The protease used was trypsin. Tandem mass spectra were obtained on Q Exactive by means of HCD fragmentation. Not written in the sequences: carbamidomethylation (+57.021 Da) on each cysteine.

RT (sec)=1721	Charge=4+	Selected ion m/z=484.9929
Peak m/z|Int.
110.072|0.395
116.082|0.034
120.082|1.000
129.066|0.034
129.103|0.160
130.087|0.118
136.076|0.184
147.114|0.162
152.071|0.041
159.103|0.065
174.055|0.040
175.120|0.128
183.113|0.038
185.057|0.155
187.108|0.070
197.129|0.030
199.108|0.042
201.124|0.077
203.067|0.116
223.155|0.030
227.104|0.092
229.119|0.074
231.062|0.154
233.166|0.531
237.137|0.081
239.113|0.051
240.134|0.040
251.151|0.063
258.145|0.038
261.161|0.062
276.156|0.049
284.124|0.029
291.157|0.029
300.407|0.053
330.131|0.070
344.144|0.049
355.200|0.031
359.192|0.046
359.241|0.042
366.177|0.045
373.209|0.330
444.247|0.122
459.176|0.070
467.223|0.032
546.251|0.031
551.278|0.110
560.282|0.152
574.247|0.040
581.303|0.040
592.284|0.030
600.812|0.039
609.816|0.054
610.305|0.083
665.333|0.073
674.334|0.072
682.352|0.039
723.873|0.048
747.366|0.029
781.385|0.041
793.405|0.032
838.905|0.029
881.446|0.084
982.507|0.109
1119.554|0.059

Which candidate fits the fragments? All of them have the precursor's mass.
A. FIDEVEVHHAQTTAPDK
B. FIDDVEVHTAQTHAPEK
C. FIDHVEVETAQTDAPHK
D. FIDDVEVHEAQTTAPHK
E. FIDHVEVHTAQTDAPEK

B, that is, FIDDVEVHTAQTHAPEK.

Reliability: 99%
Fragment ions: [(120.082, "imm F"), (233.166, "a2+"), (110.072, "imm H"), (373.209, "y3+"), (147.114, "y1+"), (129.103, "y1-H2O+"), (231.062, "DD internal"), (560.282, "y10++"), (444.247, "y4+"), (130.087, "y1-NH3+"), (203.067, "DD-CO internal"), (551.278, "y10-H2O++"), (982.507, "y9+"), (227.104, "PE internal"), (881.446, "y8+"), (237.137, "VH internal"), (201.124, "ID-CO internal"), (229.119, "ID internal"), (665.333, "y6-NH3+"), (674.334, "y12++"), (187.108, "y3++"), (330.131, "DDV internal"), (459.176, "DDVE internal"), (261.161, "b2+"), (1119.554, "y10+"), (609.816, "y11++"), (239.113, "HT internal"), (344.144, "IDD internal"), (276.156, "y2+"), (723.873, "y13++"), (366.177, "EVH internal"), (199.108, "PE-CO internal"), (781.385, "y14++"), (581.303, "y5+"), (682.352, "y6+"), (600.812, "y11-H2O++"), (258.145, "y2-H2O+"), (467.223, "EVHT internal"), (355.200, "y3-H2O+"), (291.157, "y5++"), (838.905, "y15++"), (747.366, "b13++")]